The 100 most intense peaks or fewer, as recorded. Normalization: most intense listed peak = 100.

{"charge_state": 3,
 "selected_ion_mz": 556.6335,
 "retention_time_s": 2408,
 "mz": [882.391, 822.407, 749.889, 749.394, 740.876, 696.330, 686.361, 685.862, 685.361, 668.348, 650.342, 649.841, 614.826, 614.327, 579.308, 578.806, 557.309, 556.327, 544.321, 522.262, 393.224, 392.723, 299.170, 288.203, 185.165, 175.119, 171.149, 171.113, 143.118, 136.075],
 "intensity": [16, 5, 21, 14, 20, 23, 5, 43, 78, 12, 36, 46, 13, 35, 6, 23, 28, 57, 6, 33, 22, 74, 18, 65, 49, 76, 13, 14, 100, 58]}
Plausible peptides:
#1 GIQAAAISGDVPQRER (prob. 99%)
Modified residues: none; Formula: C69H118N24O24; Calculated mass: 1666.8751 Da; Mass error: +2.1 ppm; Share of listed intensity explained: 64%; Stretches of unproven order: G1-I2, S8-D10, P12-E15
Annotation: 143.118 a_2, 171.113 b_2, 175.119 y_1, 299.170 b_3, 392.723 y_6^2+, 393.224 y_6^2+ iso1, 522.262 y_9^2+, 578.806 y_10^2+, 579.308 y_10^2+ iso1, 614.327 y_11^2+, 614.826 y_11^2+ iso1, 649.841 y_12^2+, 650.342 y_12^2+ iso1, 668.348 y_5-17, 685.361 y_5, 686.361 y_5 iso1, 740.876 y_14-17^2+, 749.394 y_14^2+, 749.889 y_14^2+ iso1

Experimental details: Recorded for this sample: organism: Homo sapiens (ancient); material: dental calculus; extract: demineralized, SP3 protein extraction. Protease used: trypsin. Instrument used: Q Exactive.